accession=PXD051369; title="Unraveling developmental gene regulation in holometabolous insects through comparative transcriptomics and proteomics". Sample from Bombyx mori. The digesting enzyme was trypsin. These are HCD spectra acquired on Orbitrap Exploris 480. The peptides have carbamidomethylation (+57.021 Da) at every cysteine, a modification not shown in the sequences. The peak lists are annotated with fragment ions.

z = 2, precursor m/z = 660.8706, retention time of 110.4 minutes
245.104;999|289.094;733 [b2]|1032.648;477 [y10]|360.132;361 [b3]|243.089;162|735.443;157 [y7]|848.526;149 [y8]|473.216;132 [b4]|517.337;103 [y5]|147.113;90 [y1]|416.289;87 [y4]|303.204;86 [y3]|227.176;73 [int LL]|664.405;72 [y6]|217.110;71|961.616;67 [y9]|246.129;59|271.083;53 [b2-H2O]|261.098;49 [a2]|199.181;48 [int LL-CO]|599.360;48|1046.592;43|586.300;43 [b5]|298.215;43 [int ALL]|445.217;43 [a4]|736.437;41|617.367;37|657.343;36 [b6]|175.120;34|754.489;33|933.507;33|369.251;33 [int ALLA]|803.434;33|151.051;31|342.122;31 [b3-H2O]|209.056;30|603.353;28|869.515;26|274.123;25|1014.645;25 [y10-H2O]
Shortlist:
- EHALLAFTLGVK + a sodium ion in place of a proton (+21.982 Da) (site open) - very likely, 90%